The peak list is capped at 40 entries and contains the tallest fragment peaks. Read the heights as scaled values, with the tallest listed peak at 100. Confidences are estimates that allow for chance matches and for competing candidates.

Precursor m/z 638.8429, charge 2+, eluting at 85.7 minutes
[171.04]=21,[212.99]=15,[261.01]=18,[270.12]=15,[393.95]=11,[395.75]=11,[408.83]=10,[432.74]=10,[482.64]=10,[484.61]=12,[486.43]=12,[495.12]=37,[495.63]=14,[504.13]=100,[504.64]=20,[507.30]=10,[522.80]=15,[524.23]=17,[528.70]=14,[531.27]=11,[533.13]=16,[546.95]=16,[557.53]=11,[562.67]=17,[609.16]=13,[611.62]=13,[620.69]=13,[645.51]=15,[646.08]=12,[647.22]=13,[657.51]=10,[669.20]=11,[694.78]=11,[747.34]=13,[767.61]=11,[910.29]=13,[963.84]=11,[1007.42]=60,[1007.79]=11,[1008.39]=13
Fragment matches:
ion	m/z
y(5)+	531.27
y(7)+	747.34
y(8)+	910.29
y(9)+	1007.42
y(9)++	504.13
b(2)+	171.04
b(3)+	270.12
y(9)-H2O++	495.12
Sequence: LGVPYTDAEIAK
Reliability: 99%
Molecular formula: C58H93N13O19
Monoisotopic mass: 1275.6711 Da
Explained intensity: 39%
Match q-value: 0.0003
Organism: Cupriavidus necator
Precursor neutral mass: 1275.671 Da
Residues the ladder does not order: L1-G2, T6-D7, A8-K12

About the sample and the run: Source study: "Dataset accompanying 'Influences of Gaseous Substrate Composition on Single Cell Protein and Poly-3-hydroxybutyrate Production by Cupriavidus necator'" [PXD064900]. Sample origin: Cupriavidus necator H16. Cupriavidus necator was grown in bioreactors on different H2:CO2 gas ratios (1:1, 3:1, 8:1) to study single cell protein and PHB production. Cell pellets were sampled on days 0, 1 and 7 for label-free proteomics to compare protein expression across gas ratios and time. Conditions of this sample: strain: H16 (ATCC 17699); material: cell pellet; medium: defined minimal medium DSM 55 modified. Protease: trypsin. Spectrometer: Orbitrap Fusion Lumos. Expect fragment mass errors of up to 0.5 m/z.